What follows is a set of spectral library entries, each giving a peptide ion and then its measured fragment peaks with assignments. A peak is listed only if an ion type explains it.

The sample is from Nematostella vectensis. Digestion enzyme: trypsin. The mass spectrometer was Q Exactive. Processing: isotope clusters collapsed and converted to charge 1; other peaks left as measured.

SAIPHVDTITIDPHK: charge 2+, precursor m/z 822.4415
```text
> 1372.7197  932 [y(12)]
> 1138.6029  268 [y(10)]
> 1039.5442  99 [y(9)]
> 720.3684  30 [b(7)]
> 710.3878  29 [y(6)]
> 663.3470  70 [int. PHVDTI]
> 638.3452  34 [y(11)++]
> 605.3399  60 [b(6)]
> 449.2152  113 [int. PHVD]
> 381.2239  1000 [y(3)]
> 363.2138  106 [y(3)-H2O]
> 334.1866  122 [int. PHV]
> 284.1711  142 [y(2)]
> 272.1593  21 [b(3)]
> 266.1607  102 [y(2)-H2O]
> 237.1348  21 [int. HV]
> 235.1188  934 [int. PH]
> 207.1233  144 [int. PH-CO]
> 159.0764  54 [b(2)]
> 147.1124  45 [y(1)]
> 129.1024  219 [y(1)-H2O]
```
Certainty: 0.99

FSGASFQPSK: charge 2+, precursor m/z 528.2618
```text
> 908.4504  82 [y(9)]
> 821.4100  153 [y(8)]
> 804.3912  21 [y(8)-NH3]
> 693.3563  127 [y(6)]
> 606.3268  18 [y(5)]
> 442.2268  22 [y(4)-NH3]
> 402.2032  22 [y(8)-H2O++]
> 363.1635  37 [b(4)]
> 345.1530  16 [b(4)-H2O]
> 335.1707  11 [a(4)]
> 331.1971  309 [y(3)]
> 313.1869  20 [y(3)-H2O]
> 292.1282  55 [b(3)]
> 274.1197  67 [b(3)-H2O]
> 235.1071  133 [b(2)]
> 234.1444  20 [y(2)]
> 217.0979  20 [b(2)-H2O]
> 216.0988  15 [int. SGA]
> 207.1125  439 [a(2)]
> 147.1125  91 [y(1)]
> 130.0866  33 [y(1)-NH3]
> 129.1023  110 [y(1)-H2O]
> 120.0809  1000 [Imm-F]
> 101.0714  109 [Imm-Q]
> 84.0815  83 [Imm-K-NH3]
> 84.0449  40 [Imm-Q-NH3]
```
Certainty: 0.99

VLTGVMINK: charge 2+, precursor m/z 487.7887
```text
> 857.4944  67 [y(8)-H2O]
> 762.4177  183 [y(7)]
> 661.3731  42 [y(6)]
> 505.2816  56 [y(4)]
> 389.1833  36 [int. TGVM]
> 374.2394  38 [y(3)]
> 288.1362  14 [int. GVM]
> 261.1554  101 [y(2)]
> 258.1454  51 [int. TGV]
> 215.1391  20 [int. LT]
> 213.1600  136 [b(2)]
> 185.1649  418 [a(2)]
> 159.0759  11 [int. TG]
> 147.1127  69 [y(1)]
> 130.0862  23 [y(1)-NH3]
> 129.1024  173 [y(1)-H2O]
> 104.0532  21 [Imm-M]
> 87.0559  13 [Imm-N]
> 86.0970  1000 [Imm-L/I]
> 84.0813  74 [Imm-K-NH3]
> 74.0606  48 [Imm-T]
> 72.0815  356 [Imm-V]
```
Certainty: 0.99